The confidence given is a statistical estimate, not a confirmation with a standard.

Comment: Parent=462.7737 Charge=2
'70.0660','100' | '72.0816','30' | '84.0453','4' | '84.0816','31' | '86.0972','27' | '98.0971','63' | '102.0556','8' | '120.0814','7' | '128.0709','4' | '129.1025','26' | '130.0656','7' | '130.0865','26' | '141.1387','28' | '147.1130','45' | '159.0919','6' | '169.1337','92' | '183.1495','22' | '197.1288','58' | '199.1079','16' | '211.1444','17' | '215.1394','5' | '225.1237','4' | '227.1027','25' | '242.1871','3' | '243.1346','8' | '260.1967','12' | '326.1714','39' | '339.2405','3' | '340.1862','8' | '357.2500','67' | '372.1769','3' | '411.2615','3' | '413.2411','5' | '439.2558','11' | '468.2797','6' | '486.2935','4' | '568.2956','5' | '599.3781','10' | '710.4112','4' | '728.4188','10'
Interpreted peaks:
| m/z | ion |
|---|---|
| 147.1130 | y1 |
| 260.1967 | y2 |
| 357.2500 | y3 |
| 486.2935 | y4 |
| 599.3781 | y5 |
| 728.4188 | y6 |
| 197.1288 | b2 |
| 326.1714 | b3 |
| 439.2558 | b4 |
| 568.2956 | b5 |
| 129.1025 | y1-H2O |
| 130.0865 | y1-NH3 |
| 242.1871 | y2-H2O |
| 339.2405 | y3-H2O |
| 468.2797 | y4-H2O |
| 710.4112 | y6-H2O |
| 98.0971 | a1 |
| 169.1337 | a2 |
| 411.2615 | a4 |
| 183.1495 | int(PL-CO) |
| 199.1079 | int(EP-CO) |
| 211.1444 | int(PL) |
| 215.1394 | int(EL-CO) |
| 225.1237 | int(EL-H2O) |
| 227.1027 | int(EP) |
| 243.1346 | int(EL) |
| 340.1862 | int(LEP) |
| 372.1769 | int(ELE) |
| 70.0660 | immonium P |
| 72.0816 | immonium V |
| 84.0453 | immonium E-H2O |
| 84.0816 | immonium K-NH3 |
| 86.0972 | immonium L/I |
| 102.0556 | immonium E |
Peptide candidates:
* (+26.02)-VAELEPLK, probability 90%
Modifications: an acetaldehyde adduct on the N-terminus | Calculated mass: 923.5328 Da | Precursor mass error: +0.1 ppm | Explained intensity: 93% | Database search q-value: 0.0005 | Measured neutral mass: 923.533 Da | Order not fixed by the main ion series: V1-A2

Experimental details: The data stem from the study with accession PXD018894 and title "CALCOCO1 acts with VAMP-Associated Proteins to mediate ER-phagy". Taxonomy: Homo sapiens. Recorded for this sample: strain: Flp-In T-REx HEK293; material: cell lysate; genotype: stable expression of EGFP-CALCOCO1; treatment: bait: EGFP-CALCOCO1; extract: GFP immunoprecipitate. Cleavage enzyme: trypsin. Spectra from Q Exactive, fragmentation method HCD.